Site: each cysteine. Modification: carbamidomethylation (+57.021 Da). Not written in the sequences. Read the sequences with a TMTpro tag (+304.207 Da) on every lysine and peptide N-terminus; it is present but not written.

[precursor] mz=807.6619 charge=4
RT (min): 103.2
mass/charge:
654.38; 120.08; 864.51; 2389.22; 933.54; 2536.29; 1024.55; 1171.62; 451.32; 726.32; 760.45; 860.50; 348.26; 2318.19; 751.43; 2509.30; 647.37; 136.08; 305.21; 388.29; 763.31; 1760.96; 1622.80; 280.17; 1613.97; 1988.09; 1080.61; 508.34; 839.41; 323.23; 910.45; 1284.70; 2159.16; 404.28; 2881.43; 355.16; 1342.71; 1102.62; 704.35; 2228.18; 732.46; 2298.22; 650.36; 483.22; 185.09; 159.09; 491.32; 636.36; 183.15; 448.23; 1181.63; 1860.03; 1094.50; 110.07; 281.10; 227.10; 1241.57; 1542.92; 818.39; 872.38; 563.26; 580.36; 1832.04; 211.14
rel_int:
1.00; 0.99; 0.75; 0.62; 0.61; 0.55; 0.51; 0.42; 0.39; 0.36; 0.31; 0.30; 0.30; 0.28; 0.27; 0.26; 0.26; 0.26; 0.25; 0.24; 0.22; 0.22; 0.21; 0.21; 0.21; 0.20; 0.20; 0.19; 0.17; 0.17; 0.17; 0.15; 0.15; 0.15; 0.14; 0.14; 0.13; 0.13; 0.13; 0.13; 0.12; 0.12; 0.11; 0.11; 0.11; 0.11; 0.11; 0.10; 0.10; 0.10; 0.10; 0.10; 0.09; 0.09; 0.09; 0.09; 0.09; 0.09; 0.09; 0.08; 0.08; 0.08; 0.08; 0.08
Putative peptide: VSYPLCFIFSSPLGCKPEQQMM
Confidence in the match: 99%
Molecular formula: C133[13C]14H229N29[15N]4O39S4 | Theoretical neutral mass: 3226.6184 Da | Backbone bonds with an ion: 11 of 21 | Protein: Glia maturation factor beta (Gmfb, Q63228) | Location: 82-103 | Taxon: Rattus norvegicus | Measured neutral mass: 3226.618 Da | Cleavage: one end was not made by the enzyme | Stretches of unproven order: F9-S11, P12-K16, P17-Q20
Peak assignments: imm. F 120.08 | imm. Y 136.08 | y2 281.10 | intact tag 305.21 | internal-PEQ 355.16 | b1 404.28 | internal-PEQQ 483.22 | b2 491.32 | b3-H2O 636.36 | internal-GCK 650.36 | b3 654.38 | b4 751.43 | y6 763.31 | internal-PLGCK 860.50 | b5 864.51 | b6 1024.55 | b7 1171.62 | b8 1284.70 | y11 1622.80

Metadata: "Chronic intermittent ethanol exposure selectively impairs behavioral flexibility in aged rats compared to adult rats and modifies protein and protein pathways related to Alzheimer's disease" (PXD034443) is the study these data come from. Sample: Rattus norvegicus. Conditions of this sample: material: hippocampus; time: aged (70 weeks old at start); tmt mix: ethanol gavage and water gavage rats; fraction: 3. The protein sample was treated with trypsin for digestion. These spectra were measured on Q Exactive HF.